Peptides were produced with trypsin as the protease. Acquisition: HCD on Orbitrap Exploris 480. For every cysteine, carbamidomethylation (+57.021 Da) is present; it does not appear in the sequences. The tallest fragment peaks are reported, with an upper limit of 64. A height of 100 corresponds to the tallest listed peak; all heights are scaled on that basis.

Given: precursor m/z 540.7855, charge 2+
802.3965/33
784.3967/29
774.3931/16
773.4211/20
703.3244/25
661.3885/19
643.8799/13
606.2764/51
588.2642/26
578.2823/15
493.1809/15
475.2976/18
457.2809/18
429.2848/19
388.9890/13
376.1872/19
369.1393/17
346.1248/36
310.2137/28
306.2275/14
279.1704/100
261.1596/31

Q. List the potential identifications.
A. FIDETPVLF, 99%

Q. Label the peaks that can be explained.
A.
279.1704 y(2)
261.1596 b(2)
376.1872 b(3)
606.2764 b(5)
703.3244 b(6)
802.3965 b(7)
457.2809 y(4)-H2O
588.2642 b(5)-H2O
578.2823 a(5)
310.2137 internal PVL
346.1248 internal DET

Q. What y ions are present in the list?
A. y2.

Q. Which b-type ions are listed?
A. b2, b3, b5, b6 and b7.

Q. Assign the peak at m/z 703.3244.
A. The annotation at m/z 703.3244 is b(6), which stands for the first 6 residues (FIDETP), charge 1+.

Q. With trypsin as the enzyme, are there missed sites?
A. No, none.